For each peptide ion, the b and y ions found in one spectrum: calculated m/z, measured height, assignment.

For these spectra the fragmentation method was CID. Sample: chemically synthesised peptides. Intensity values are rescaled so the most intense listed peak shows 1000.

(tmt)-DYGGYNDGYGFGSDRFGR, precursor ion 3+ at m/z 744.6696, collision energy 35
268.159|140 y4(2+)
345.197|80 b1
379.209|40 y3
397.699|10 y7(2+)
471.233|30 y8(2+)
499.744|30 y9(2+)
508.260|40 b2
535.310|40 y4
565.282|20 b3
581.275|30 y10(2+)
609.786|1000 y11(2+)
622.303|70 b4
667.300|90 y12(2+)
724.321|490 y13(2+)
737.369|50 y6
785.367|80 b5
794.390|20 y7
805.853|30 y14(2+)
834.363|10 y15(2+)
862.874|70 y16(2+)
899.410|40 b6
927.400|50 b15(2+)
941.459|190 y8
944.406|170 y17(2+)
998.480|30 y9
1000.934|20 b16(2+)
1014.437|370 b7
1029.445|80 b17(2+)
1071.458|50 b8
1218.565|10 y11
1291.543|10 b10
1333.592|20 y12
1697.692|20 b14

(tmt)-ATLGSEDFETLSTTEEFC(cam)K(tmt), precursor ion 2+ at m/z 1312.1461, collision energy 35
376.276|30 y1
402.255|70 b2
515.339|140 b3
536.306|150 y2
572.361|120 b4
659.393|100 b5
683.375|250 y3
787.385|10 y11(2+)
788.435|190 b6
812.417|220 y4
903.462|1000 b7
941.460|150 y5
1042.508|250 y6
1050.531|190 b8
1143.555|270 y7
1162.046|40 y18(2+)
1179.573|480 b9
1230.587|760 y8
1280.621|260 b10
1343.671|220 y9
1393.705|190 b11
1444.719|420 y10
1480.737|110 b12
1573.762|140 y11
1581.785|20 b13
1682.832|10 b14
1720.830|580 y12
1811.875|80 b15
1835.857|150 y13
1940.917|90 b16
1964.900|60 y14

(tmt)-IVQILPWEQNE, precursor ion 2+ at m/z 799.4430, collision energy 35
262.103|10 y2
343.254|50 b1
390.162|30 y3
442.323|120 b2
519.205|40 y4
570.381|170 b3
683.465|1000 b4
705.284|40 y5
893.602|20 b6
915.421|160 y7
1028.505|40 y8
1079.682|100 b7
1156.563|30 y9
1208.724|110 b8
1255.632|20 y10
1336.783|60 b9